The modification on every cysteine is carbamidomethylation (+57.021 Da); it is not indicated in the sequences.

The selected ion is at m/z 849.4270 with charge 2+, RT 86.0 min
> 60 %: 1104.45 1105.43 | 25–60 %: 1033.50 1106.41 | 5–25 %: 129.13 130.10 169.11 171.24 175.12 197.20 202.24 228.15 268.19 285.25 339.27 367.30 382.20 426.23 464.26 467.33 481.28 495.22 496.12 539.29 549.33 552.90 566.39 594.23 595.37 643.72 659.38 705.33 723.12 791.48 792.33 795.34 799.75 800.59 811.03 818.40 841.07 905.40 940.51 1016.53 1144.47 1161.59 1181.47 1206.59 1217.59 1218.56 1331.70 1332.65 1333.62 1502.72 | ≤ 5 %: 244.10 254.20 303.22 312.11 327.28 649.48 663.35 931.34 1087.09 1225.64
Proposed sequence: VPGLNIPLCAAQCER, 99%
Elemental formula: C71H120N22O22S2
Calculated monoisotopic mass: 1696.8389 Da
From protein: Carnitine O-palmitoyltransferase 1, liver isoform (LOC100333227, A0AC58ISI1)
Residues: 296-310
Precursor neutral mass: 1696.839 Da
Residues the ladder does not order: P7-A10, A11-E14
Peak assignments: [(175.12, "y1"), (663.35, "y5"), (1104.45, "y9"), (552.90, "y9^2+"), (1217.59, "y10"), (1331.70, "y11"), (723.12, "y12^2+"), (799.75, "y14^2+"), (197.20, "b2"), (254.20, "b3"), (367.30, "b4"), (481.28, "b5"), (594.23, "b6"), (495.22, "y8-H2O^2+"), (169.11, "a2"), (339.27, "a4"), (566.39, "a6"), (1206.59, "a12"), (1105.43, "y9 M+1")]

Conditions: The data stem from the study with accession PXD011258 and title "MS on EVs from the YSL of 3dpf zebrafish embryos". The sample comes from Danio rerio. Sample details: material: extracellular vesicles. The protease used was trypsin. Setup: LTQ Orbitrap, HCD. The fragment scans are low resolution (about ±0.5 m/z).